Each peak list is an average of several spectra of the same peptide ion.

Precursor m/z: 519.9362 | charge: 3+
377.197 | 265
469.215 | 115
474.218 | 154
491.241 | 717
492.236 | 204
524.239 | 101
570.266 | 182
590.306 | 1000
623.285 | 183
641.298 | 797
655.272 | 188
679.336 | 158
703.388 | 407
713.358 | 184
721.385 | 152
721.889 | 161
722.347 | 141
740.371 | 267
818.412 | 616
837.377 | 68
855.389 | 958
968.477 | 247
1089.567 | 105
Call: SLMHTAVDLVNETK
Probability correct: 99%
Alternative assignments: none in contention
Mods: none; Theoretical neutral mass: 1556.7868 Da; Bonds covered: 9 of 13; Stretches of unproven order: S1-L2, M3-H4, E12-K14
Fragment matches: y(3) 377.197; b(4) 469.215; y(4)-NH3 474.218; y(4) 491.241; y(4) isotope 492.236; b(5) 570.266; y(5) 590.306; b(6)-H2O 623.285; b(6) 641.298; y(12)++ 679.336; y(6) 703.388; b(7)-H2O 722.347; b(7) 740.371; y(7) 818.412; b(8)-H2O 837.377; b(8) 855.389; b(9) 968.477; y(10) 1089.567

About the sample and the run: Organism: Zea mays. Peptide fragmentation: CID.